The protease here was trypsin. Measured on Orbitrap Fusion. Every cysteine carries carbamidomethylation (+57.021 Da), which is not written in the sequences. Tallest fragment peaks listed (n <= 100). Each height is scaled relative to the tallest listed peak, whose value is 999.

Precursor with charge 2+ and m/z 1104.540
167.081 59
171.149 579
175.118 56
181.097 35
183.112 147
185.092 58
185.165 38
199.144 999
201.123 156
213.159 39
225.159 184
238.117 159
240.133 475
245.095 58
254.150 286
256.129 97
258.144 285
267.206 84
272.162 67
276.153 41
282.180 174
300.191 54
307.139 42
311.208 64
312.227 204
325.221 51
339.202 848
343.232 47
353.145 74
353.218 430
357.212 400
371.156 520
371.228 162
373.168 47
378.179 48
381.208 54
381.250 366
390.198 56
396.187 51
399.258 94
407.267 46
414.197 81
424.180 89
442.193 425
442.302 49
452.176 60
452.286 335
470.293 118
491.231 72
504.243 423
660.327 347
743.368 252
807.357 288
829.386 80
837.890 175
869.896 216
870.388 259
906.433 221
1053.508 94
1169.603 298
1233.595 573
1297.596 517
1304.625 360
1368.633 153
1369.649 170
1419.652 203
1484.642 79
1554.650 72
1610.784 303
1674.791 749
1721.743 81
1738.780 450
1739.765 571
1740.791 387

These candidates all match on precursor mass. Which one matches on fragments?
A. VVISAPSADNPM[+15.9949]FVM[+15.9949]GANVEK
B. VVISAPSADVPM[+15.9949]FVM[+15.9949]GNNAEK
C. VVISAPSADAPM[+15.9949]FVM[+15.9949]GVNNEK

C, sequence VVISAPSADAPM[+15.9949]FVM[+15.9949]GVNNEK.

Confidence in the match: 99%
Fragment ions: 171.15 = a2, 199.14 = b2, 238.12 = int SAP-H2O, 254.15 = int ISA-H2O, 256.13 = int SAP, 258.14 = y2-H2O, 272.16 = int ISA, 276.15 = y2, 282.18 = int VIS-H2O, 300.19 = int VIS, 312.23 = b3, 371.16 = int PSAD, 371.23 = int VISA, 373.17 = y3-NH3, 381.25 = b4-H2O, 390.20 = y3, 399.26 = b4, 442.19 = int PSADA, 442.30 = a5, 452.29 = b5-H2O, 470.29 = b5, 491.23 = int PM[+15.9949]FV, 504.24 = y4, 660.33 = y6, 743.37 = y7-CH4SO, 807.36 = y7, 837.89 = y16-CH4SO++, 869.90 = y16++, 906.43 = y8, 1053.51 = y9, 1233.60 = y11-CH4SO, 1297.60 = y11, 1304.63 = y12-CH4SO, 1368.63 = y12, 1419.65 = y13-CH4SO, 1721.74 = y16-NH3, 1738.78 = y16